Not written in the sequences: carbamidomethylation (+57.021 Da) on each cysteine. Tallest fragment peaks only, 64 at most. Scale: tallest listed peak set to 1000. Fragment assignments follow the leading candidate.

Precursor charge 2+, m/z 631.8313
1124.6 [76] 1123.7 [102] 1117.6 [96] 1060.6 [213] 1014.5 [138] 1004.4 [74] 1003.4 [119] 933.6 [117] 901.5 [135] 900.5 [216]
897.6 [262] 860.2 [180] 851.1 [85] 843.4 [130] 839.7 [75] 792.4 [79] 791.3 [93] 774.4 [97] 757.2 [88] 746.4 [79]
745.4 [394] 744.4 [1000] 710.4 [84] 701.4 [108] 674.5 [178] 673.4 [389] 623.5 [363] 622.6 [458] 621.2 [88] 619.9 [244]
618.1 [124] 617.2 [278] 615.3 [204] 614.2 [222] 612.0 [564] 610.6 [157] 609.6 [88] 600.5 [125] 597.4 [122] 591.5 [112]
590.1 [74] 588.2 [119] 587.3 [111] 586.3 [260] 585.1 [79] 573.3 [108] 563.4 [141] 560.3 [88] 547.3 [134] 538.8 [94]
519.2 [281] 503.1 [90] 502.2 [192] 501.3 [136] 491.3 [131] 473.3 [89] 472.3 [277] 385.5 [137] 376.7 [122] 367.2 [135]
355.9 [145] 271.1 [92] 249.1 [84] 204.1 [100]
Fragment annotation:
* 472.3 = y4
* 586.3 = y5
* 673.4 = y6
* 744.4 = y7
* 843.4 = y8
* 900.5 = y9
* 1014.5 = y10
* 249.1 = b2
* 519.2 = b5
* 590.1 = b6
* 791.3 = b8
* 1003.4 = b10
* 501.3 = b5-H2O
* 502.2 = b5-NH3
* 573.3 = b6-NH3
* 774.4 = b8-NH3
* 491.3 = a5
* 622.6 = parent-H2O^2
* 473.3 = y4+i
* 587.3 = y5+i
* 674.5 = y6+i
* 745.4 = y7+i
* 901.5 = y9+i
* 1004.4 = b10+i
Peptide call: FTNGVASNPDLK
Match confidence: 99%
Elemental formula: C55H87N15O19 | Monoisotopic mass: 1261.6303 Da | Mass error: +14.1 ppm | Observed mass: 1261.648 Da | Order not shown by the fragments: F1-T2, P9-D10, L11-K12

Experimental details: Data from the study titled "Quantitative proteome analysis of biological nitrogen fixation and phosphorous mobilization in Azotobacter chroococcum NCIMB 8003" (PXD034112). Recorded for this sample: organism: Azotobacter chroococcum; strain: NCIMB 8003; material: cells. Proteins were proteolysed with trypsin. These are CID spectra acquired on Orbitrap Fusion. Fragment m/z values are accurate only to about 0.5.